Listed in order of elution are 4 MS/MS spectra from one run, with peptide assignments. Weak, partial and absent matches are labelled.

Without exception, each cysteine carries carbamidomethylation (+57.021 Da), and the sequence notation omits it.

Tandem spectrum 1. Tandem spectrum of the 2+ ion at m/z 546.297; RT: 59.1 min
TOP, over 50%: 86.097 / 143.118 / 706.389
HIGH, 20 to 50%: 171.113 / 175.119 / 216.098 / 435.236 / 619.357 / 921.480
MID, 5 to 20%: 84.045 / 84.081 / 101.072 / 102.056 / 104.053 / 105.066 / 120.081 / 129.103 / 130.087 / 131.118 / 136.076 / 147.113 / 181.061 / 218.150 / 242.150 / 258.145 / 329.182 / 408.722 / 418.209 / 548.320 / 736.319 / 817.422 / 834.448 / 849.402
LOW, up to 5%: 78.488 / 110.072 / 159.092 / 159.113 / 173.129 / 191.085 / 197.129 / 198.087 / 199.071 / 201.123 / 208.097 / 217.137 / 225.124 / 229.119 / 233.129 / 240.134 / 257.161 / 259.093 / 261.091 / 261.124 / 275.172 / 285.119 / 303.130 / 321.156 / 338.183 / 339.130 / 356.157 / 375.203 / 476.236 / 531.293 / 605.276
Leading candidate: GISQSALPYR 50%; or GLSQSALPYR 50%
Mass alone cannot separate the I and L versions.
Observed mass: 1090.579 Da
Assigned peaks, assuming the first: 86.097 (immonium L/I), 143.118 (a2), 706.389 (y6), 435.236 (y3), 175.119 (y1), 619.357 (y5), 921.480 (y8), 216.098 (SQ internal), 171.113 (b2), 418.209 (y3-NH3), 548.320 (y4), 84.045 (immonium Q-NH3), 408.722 (y7-H2O++), 817.422 (y7-NH3), 101.072 (immonium Q), 834.448 (y7), 136.076 (immonium Y), 258.145 (b3), 329.182 (ISQ internal), 233.129 (PY-CO internal), 240.134 (b3-H2O), 321.156 (y2-NH3), 201.123 (IS internal), 198.087 (SQ-H2O internal), 261.124 (PY internal), 285.119 (SQS-H2O internal), 303.130 (SQS internal), 173.129 (IS-CO internal), 338.183 (y2), 531.293 (y4-NH3)

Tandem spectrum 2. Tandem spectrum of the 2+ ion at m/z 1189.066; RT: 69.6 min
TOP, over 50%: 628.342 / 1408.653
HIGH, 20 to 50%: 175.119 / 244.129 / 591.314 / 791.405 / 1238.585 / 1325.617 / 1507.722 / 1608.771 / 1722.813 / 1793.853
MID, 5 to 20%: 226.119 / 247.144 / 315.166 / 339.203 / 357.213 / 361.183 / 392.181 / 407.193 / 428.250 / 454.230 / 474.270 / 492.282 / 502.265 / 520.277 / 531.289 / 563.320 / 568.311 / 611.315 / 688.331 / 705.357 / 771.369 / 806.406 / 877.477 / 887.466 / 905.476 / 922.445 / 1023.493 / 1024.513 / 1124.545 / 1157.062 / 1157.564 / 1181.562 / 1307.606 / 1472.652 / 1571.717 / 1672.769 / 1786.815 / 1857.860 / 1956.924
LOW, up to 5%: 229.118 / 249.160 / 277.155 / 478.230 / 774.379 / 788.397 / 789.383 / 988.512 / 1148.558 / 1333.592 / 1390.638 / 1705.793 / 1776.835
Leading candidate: KDLYANTVM[+15.9949]SGGTTMYPGIADR 99%
Modifications: oxidation on M9
Observed mass: 2376.117 Da
Assigned peaks: 628.342 (y6), 1408.653 (y14-CH4SO), 1325.617 (y13), 175.119 (y1), 1507.722 (y15-CH4SO), 1238.585 (y12), 791.405 (y7), 1722.813 (y17-CH4SO), 1608.771 (y16-CH4SO), 1793.853 (y18-CH4SO), 244.129 (b2), 591.314 (b5), 1023.493 (y9), 1472.652 (y14), 361.183 (y3), 357.213 (b3), 1181.562 (y11), 922.445 (y8), 226.119 (b2-H2O), 492.282 (a4), 611.315 (y6-NH3), 1157.564 (parent-CH4SO++ iso1), 339.203 (b3-H2O), 520.277 (b4), 315.166 (NTV internal), 905.476 (b8), 1786.815 (y17), 705.357 (b6), 1124.545 (y10), 877.477 (a8), 531.289 (y5), 392.181 (DLY internal), 563.320 (a5), 1956.924 (y19-CH4SO), 688.331 (b6-NH3), 1571.717 (y15), 1157.062 (parent-CH4SO++), 1672.769 (y16), 454.230 (PGIAD internal), 474.270 (y4), 806.406 (b7), 502.265 (b4-H2O), 1857.860 (y18), 887.466 (b8-H2O), 1307.606 (y13-H2O), 988.512 (b9-CH4SO), 789.383 (b7-NH3), 229.118 (DL internal), 277.155 (LY internal), 788.397 (b7-H2O), 774.379 (y7-NH3), 249.160 (LY-CO internal)

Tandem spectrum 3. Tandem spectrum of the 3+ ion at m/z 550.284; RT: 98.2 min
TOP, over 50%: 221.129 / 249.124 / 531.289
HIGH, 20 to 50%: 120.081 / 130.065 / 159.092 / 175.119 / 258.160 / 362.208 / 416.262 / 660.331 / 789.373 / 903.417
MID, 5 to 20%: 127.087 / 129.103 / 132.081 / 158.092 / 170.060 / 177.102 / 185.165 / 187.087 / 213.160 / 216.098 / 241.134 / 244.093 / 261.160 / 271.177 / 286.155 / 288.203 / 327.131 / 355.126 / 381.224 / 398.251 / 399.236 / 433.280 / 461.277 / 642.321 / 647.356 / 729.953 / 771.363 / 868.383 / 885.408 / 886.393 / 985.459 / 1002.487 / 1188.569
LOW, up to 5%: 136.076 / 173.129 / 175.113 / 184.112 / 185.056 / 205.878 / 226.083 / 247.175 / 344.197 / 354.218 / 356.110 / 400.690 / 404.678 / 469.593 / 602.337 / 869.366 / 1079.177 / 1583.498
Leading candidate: TFLVWVNEEDQLR 99%
Modifications: none
Observed mass: 1647.830 Da
Assigned peaks: 221.129 (a2), 249.124 (b2), 531.289 (y4), 416.262 (y3), 660.331 (y5), 903.417 (y7), 159.092 (immonium W), 362.208 (b3), 175.119 (y1), 120.081 (immonium F), 789.373 (y6), 258.160 (VW-CO internal), 244.093 (NE internal), 886.393 (y7-NH3), 288.203 (y2), 286.155 (VW internal), 185.165 (LV-CO internal), 771.363 (y6-H2O), 399.236 (y3-NH3), 1002.487 (y8), 647.356 (b5), 461.277 (b4), 985.459 (y8-NH3), 261.160 (FL internal), 158.092 (y1-NH3), 271.177 (y2-NH3), 885.408 (y7-H2O), 642.321 (y5-H2O), 216.098 (NE-CO internal), 213.160 (LV internal), 1188.569 (y9), 398.251 (y3-H2O), 433.280 (a4), 344.197 (b3-H2O), 226.083 (NE-H2O internal)

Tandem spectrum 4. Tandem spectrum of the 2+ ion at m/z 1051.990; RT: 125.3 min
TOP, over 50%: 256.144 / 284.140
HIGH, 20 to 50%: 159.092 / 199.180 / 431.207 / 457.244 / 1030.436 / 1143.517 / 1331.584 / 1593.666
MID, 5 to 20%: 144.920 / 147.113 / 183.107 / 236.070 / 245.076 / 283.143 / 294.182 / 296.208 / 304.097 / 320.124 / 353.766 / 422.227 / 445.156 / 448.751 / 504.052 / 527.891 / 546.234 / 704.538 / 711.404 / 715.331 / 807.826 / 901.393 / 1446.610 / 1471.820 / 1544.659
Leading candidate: LLPWFDGMLEADEEYFK 99%
Modifications: none
Observed mass: 2101.965 Da
Assigned peaks: 1331.584 (y11), 1143.517 (y9), 159.092 (immonium W), 1030.436 (y8), 1593.666 (y13), 431.207 (PWF internal), 457.244 (y3), 199.180 (a2), 546.234 (PWFD internal), 901.393 (y7), 715.331 (y5), 147.113 (y1), 294.182 (y2), 1446.610 (y12), 304.097 (DGM internal), 320.124 (FDG internal), 445.156 (EADE internal)

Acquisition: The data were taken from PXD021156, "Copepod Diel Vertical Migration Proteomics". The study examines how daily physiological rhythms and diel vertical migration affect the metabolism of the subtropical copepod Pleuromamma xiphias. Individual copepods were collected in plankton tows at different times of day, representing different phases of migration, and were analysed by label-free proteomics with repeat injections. The sample: organism: Pleuromamma xiphias; material: whole body (single copepod); setting: open ocean, subtropical Atlantic, plankton tow. Peptides were produced with trypsin as the protease. Fragmentation was carried out by HCD, with Q Exactive as the instrument.